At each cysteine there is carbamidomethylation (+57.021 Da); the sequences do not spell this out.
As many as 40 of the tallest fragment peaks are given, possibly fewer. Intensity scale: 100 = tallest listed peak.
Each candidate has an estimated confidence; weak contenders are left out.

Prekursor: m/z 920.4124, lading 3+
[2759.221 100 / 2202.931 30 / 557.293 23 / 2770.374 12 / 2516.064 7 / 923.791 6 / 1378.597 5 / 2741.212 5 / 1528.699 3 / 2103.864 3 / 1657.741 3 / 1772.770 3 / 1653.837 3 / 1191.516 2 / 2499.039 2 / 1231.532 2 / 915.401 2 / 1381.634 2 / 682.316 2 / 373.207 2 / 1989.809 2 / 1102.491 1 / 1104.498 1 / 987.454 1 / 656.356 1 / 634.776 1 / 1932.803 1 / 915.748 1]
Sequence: YK(+86.04)DSAQKDDMIFEDCGNVPSEPK (likely, 75%) / YKDSAQK(+86.04)DDMIFEDCGNVPSEPK (long shot, 5%)
Same sequence; the site is what is uncertain.
Precursor neutral mass: 2758.215 Da
Labelled peaks (best match):
373.207	y3 +EPK
557.293	y5 +PS
656.356	y6 +V
987.454	y9 +CGN
1102.491	y10 +D
1231.532	y11 +E
1378.597	y12 +F
1191.516	y21++
634.776	b10++
1381.634	b11 +I
1528.699	b12 +F
1657.741	b13 +E
1772.770	b14 +D
1932.803	b15 +C
1989.809	b16 +G
2103.864	b17 +N
2202.931	b18 +V
2516.064	b21 +PSE
682.316	b11-H2O++
2499.039	b21-NH3
2759.221	p

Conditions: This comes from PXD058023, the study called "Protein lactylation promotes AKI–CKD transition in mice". The sample derives from Mus musculus. Recorded for this sample: material: kidney. The protease here was trypsin. MS instrument: timsTOF Pro. Charge deconvolution was applied to those fragments whose charge was readable.